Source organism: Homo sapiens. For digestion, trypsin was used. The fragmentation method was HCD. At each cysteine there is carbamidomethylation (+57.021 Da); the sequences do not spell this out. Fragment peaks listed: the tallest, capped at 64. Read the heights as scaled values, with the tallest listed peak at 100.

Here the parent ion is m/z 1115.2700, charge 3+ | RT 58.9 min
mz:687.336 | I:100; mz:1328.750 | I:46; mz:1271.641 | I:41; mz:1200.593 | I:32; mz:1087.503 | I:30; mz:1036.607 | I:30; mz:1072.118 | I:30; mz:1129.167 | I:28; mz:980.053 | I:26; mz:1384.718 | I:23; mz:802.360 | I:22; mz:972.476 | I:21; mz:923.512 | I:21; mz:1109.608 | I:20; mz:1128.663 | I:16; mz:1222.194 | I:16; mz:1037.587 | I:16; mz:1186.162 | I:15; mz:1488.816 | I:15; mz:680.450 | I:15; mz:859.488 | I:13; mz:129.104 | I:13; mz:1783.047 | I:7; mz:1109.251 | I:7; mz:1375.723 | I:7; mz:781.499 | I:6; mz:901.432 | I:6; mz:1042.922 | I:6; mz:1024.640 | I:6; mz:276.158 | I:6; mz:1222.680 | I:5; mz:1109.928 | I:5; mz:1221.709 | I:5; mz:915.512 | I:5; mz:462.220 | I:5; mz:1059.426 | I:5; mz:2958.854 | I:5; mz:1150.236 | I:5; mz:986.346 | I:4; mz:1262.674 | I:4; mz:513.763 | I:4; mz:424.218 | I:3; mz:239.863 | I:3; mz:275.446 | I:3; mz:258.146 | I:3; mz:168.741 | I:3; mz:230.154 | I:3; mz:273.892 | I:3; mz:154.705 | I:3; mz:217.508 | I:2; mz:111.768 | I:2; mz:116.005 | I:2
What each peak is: 276.158 y2 +EK, 462.220 y4 +GE, 687.336 y6 +PQ, 802.360 y7 +D, 901.432 y8 +V, 972.476 y9 +A, 1087.503 y10 +D, 1200.593 y11 +L, 1271.641 y12 +A, 1384.718 y13 +L, 1375.723 b11, 1488.816 b12 +L, 859.488 b14(2+) +TK, 923.512 b15(2+) +Q, 980.053 b16(2+) +L, 1036.607 b17(2+) +L, 1072.118 b18(2+) +A, 1128.663 b19(2+) +L, 1186.162 b20(2+) +D, 1221.709 b21(2+) +A, 1328.750 b23(2+) +VD, 129.104 y1-H2O, 258.146 y2-H2O, 1109.251 prec-NH3(3+), 1129.167 b19(2+) 13C
Best hit: TDKNYIRLEELLTKQLLALDAVDPQGEEK as its M+1 isotope
Estimated confidence: fairly high, 90%
Modified residues: none; Formula: C147H244N38O50; Share of listed intensity explained: 78%; Measured neutral mass: 3342.788 Da (M+1 peak)